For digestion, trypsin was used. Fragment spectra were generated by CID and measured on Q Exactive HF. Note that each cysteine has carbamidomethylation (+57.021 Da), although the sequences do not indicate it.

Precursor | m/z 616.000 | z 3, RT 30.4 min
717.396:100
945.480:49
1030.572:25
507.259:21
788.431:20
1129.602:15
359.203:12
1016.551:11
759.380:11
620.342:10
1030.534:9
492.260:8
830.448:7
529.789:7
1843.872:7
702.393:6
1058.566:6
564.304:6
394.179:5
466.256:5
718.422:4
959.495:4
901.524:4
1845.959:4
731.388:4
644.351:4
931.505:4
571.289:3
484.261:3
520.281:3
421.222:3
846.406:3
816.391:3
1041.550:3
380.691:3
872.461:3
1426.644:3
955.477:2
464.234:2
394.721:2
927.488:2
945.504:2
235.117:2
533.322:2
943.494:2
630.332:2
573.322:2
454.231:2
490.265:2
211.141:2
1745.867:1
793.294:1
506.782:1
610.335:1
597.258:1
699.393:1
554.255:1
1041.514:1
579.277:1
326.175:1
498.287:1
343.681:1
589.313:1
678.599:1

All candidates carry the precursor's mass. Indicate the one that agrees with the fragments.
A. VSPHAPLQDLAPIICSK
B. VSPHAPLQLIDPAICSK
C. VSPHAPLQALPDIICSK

Select A (VSPHAPLQDLAPIICSK). Tally of matched b and y ions: 18 for A, 8 for B and 10 for C.

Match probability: 0.99
Fragment assignments: {"y3": 394.179, "y4": 507.259, "y5": 620.342, "y6": 717.396, "y6 2+": 359.203, "y7": 788.431, "y7 2+": 394.721, "y8": 901.524, "y9": 1016.551, "b4": 421.222, "b5": 492.260, "b6": 589.313, "b7": 702.393, "b8": 830.448, "b9": 945.480, "b10": 1058.566, "b10 2+": 529.789, "b11": 1129.602, "y6-H2O": 699.393, "b6-H2O": 571.289, "b9-H2O 2+": 464.234, "b10-NH3": 1041.550, "a10": 1030.572, "prec-NH3 3+": 610.335, "internal PH": 235.117, "internal PLQD": 454.231, "internal PIIC": 484.261, "internal PHAPLQ": 644.351}